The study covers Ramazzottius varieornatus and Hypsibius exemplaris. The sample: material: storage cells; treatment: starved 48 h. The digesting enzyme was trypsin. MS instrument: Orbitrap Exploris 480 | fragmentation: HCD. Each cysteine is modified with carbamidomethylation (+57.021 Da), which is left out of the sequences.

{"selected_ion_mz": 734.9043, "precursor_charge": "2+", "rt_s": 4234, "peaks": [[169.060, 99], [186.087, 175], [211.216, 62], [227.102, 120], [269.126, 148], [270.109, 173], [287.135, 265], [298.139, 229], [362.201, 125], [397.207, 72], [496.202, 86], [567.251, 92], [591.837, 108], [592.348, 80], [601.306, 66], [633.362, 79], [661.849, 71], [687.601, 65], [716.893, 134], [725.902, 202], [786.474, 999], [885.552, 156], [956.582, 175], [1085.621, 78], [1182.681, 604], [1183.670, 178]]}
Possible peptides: {"QGTPEAVPLLTASGK": "very high"}
PTMs: none
Chemical formula: C64H109N17O22
Calculated monoisotopic mass: 1467.7933 Da
Bond coverage: 7 of 14
Precursor neutral mass: 1467.794 Da
Stretches of unproven order: Q1-G2, P8-T11, A12-K15
Peaks accounted for:
169.06 → b2-NH3
186.09 → b2
227.10 → int(PE)
269.13 → b3-H2O
270.11 → b3-NH3
287.14 → b3
298.14 → int(PEA)
362.20 → y4
397.21 → int(PEAV)
496.20 → b5-NH3
567.25 → b6-NH3
591.84 → y12^2
633.36 → y13-H2O^2
725.90 → p-H2O^2
786.47 → y8
885.55 → y9
956.58 → y10
1085.62 → y11
1182.68 → y12